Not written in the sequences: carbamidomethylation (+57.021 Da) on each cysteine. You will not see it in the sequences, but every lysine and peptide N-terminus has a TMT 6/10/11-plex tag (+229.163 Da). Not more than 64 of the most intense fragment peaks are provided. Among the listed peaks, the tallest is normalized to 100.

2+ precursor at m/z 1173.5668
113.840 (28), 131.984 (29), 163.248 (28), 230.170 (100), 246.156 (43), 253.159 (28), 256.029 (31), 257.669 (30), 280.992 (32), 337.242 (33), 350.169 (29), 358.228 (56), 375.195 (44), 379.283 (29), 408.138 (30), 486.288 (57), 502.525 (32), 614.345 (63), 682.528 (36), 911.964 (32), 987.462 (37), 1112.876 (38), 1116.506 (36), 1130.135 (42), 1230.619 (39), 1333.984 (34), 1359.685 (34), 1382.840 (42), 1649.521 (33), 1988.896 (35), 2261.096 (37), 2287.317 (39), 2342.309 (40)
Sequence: QQQEEDEQETAALLEEAR (prob. 90%)
Modified residues: only the fixed ones
Calculated mass: 2345.1186 Da
Error: +0.2 ppm
Share of listed intensity explained: 43%
Bonds covered: 7 of 17
Precursor neutral mass: 2345.119 Da
Order taken from the database: E4-D6, Q8-E15, A17-R18
Peak assignments: y2 = 246.16, y3 = 375.20, y11 = 1230.62, y12 = 1359.69, y17 = 1988.90, b1 = 358.23, b2 = 486.29, b3 = 614.35, b6 = 987.46, b7 = 1116.51, cleaved tag = 230.17

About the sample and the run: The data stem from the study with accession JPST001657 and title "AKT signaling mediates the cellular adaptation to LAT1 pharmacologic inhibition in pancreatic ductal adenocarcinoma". The sample analysed here came from Homo sapiens. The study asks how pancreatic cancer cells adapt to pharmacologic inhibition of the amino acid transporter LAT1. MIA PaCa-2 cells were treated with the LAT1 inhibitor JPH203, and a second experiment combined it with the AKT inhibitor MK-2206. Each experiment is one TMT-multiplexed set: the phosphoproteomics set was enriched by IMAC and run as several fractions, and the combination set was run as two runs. Sample details: strain: MIA PaCa-2; material: cells. Digestion protease: trypsin. Spectra from Q Exactive.